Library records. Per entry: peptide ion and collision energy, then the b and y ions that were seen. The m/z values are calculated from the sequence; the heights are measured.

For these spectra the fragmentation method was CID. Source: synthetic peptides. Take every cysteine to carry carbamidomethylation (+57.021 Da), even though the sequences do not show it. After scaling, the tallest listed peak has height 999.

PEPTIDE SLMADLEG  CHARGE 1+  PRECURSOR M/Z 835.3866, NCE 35
318.1660 / 40 y3+
332.1638 / 20 b3+
403.2010 / 30 b4+
504.2300 / 40 y5+
518.2279 / 140 b5+
631.3120 / 460 b6+
635.2705 / 110 y6+
760.3546 / 999 b7+

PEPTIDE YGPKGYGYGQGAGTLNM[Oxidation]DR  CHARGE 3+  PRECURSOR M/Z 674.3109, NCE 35
221.0921 / 10 b2+
276.1158 / 30 y4++
290.1459 / 100 y2+
318.1448 / 30 b3+
332.6578 / 30 y5++
333.6659 / 20 b6++
383.1816 / 60 y6++
411.6924 / 90 y7++
437.1813 / 200 y3+
443.7083 / 20 b8++
446.2398 / 110 b4+
447.2109 / 110 y8++
472.2191 / 50 b9++
475.7216 / 280 y9++
503.2613 / 120 b5+
536.2484 / 559 b10++
539.7509 / 120 y10++
551.2242 / 769 y4+
564.7591 / 609 b11++
568.2617 / 210 y11++
600.2776 / 899 b12++
628.7884 / 300 b13++
649.7933 / 170 y12++
664.3083 / 480 y5+
666.3246 / 210 b6+
723.3461 / 110 b7+
735.8542 / 400 b15++
759.8357 / 70 y14++
765.3560 / 310 y6+
788.3464 / 70 y15++
792.8757 / 80 b16++
822.3774 / 999 y7+
852.3939 / 160 y16++
866.3934 / 150 b17++
886.4094 / 190 b8+
893.4146 / 150 y8+
900.9203 / 80 y17++
923.9069 / 60 b18++
943.4308 / 140 b9+
950.4360 / 250 y9+
1071.4894 / 270 b10+
1078.4946 / 20 y10+
1128.5109 / 50 b11+
1135.5160 / 30 y11+
1199.5480 / 80 b12+
1256.5695 / 10 b13+

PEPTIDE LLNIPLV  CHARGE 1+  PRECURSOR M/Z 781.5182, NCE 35
227.1754 / 30 b2+
328.2231 / 549 y3+
341.2183 / 539 b3+
441.3072 / 100 y4+
454.3024 / 869 b4+
551.3552 / 130 b5+
555.3501 / 130 y5+
664.4392 / 999 b6+
668.4341 / 360 y6+

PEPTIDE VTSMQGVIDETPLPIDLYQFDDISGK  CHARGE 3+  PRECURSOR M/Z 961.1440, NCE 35
291.1663 / 88 y3+
404.2504 / 53 y4+
455.2193 / 35 y8++
519.2773 / 123 y5+
536.7509 / 35 y9++
547.2545 / 18 b5+
593.2930 / 35 y10++
634.3043 / 140 y6+
650.8064 / 70 y11++
703.3444 / 53 b7+
707.3484 / 35 y12++
755.8748 / 999 y13++
781.3727 / 350 y7+
812.4169 / 70 y14++
816.4284 / 53 b8+
860.9432 / 789 y15++
909.4312 / 280 y8+
911.4671 / 999 y16++
931.4553 / 140 b9+
975.9884 / 53 y17++
1033.5018 / 771 y18++
1060.4979 / 333 b10+
1072.4945 / 280 y9+
1090.0439 / 438 y19++
1139.5781 / 35 y20++
1161.5457 / 333 b11+
1168.0889 / 105 y21++
1185.5786 / 123 y10+
1232.1182 / 35 y22++
1297.6383 / 193 y23++
1300.6056 / 263 y11+
1341.1544 / 140 y24++
1371.6825 / 456 b13+
1413.6897 / 18 y12+
1510.7424 / 140 y13+
1581.8192 / 70 b15+
1720.8793 / 35 y15+
1809.9303 / 35 b17+

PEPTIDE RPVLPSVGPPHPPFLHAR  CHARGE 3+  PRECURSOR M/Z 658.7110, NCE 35
246.1561 / 10 y2+
322.1874 / 10 y5++
353.2296 / 20 b3+
370.7137 / 110 y6++
375.2371 / 10 b7++
383.2150 / 40 y3+
403.7478 / 40 b8++
419.2401 / 559 y7++
452.2742 / 40 b9++
466.3136 / 120 b4+
487.7696 / 60 y8++
496.2990 / 50 y4+
500.8005 / 110 b10++
536.2960 / 50 y9++
563.3664 / 10 b5+
569.3300 / 320 b11++
584.8223 / 130 y10++
613.3331 / 150 y11++
617.8564 / 60 b12++
643.3674 / 100 y5+
650.3984 / 100 b6+
706.3833 / 20 y13++
739.9170 / 30 b14++
740.4202 / 260 y6+
749.4669 / 160 b7+
754.9097 / 110 y14++
796.4590 / 30 b15++
806.4883 / 310 b8+
811.4517 / 20 y15++
837.4730 / 999 y7+
860.9859 / 10 y16++
864.9885 / 50 b16++
900.5070 / 110 b17++
903.5411 / 40 b9+
909.5123 / 230 y17++
974.5319 / 50 y8+
1000.5938 / 20 b10+
1071.5847 / 110 y9+
1137.6527 / 290 b11+
1168.6375 / 20 y10+
1225.6589 / 20 y11+

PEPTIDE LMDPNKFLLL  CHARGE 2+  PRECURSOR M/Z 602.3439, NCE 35
245.1318 / 350 b2+
358.2700 / 30 y3+
360.1588 / 240 b3+
374.2418 / 80 y6++
422.7682 / 20 y7++
457.2115 / 10 b4+
480.2546 / 330 b8++
505.3384 / 60 y4+
536.7966 / 809 b9++
545.8019 / 70 y9++
571.2545 / 90 b5+
699.3494 / 90 b6+
844.5291 / 200 y7+
846.4178 / 80 b7+
959.5560 / 999 y8+
1072.5859 / 240 b9+